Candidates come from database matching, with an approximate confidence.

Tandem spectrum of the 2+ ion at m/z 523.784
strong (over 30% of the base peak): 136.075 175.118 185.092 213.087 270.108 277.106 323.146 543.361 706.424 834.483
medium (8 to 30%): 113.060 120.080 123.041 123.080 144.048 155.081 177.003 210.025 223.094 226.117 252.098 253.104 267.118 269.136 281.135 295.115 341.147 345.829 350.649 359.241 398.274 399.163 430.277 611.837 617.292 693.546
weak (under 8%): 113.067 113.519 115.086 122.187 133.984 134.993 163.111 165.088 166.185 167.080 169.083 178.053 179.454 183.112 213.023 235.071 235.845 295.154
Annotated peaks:
y1 175.118
y3 359.241
y4 430.277
y5 543.361
y6 706.424
y8 834.483
b2 213.087
b3 270.108
b4 341.147
b6 617.292
b3-H2O 252.098
a2 185.092
int. PG 155.081
int. PGA 226.117
imm(Y) 136.075
Leading candidate: DPGAYLALAR
Assignment confidence: almost certain, 99%
Mods: none
Elemental formula: C47H75N13O14
Bond coverage: 7 of 9
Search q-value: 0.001
Precursor neutral mass: 1045.553 Da
Peptide ends: one end was not made by the enzyme
Order not shown by the fragments: D1-P2, L8-A9

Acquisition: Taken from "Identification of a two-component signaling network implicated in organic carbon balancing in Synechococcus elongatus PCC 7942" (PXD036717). Origin (species): Synechococcus elongatus PCC 7942 = FACHB-805. Experimental condition: strain: PCC 7942; material: cells; genotype: sucrose export strain (CscB-SPS); extract: streptavidin-enriched biotinylated proteins; comparison: ManS-APEX2 bait versus parent strain without fusion. Digestion was done with trypsin. Run on Q Exactive. Peaks come from MaxQuant's processed lists, in which most multiply charged fragments are given as 1+.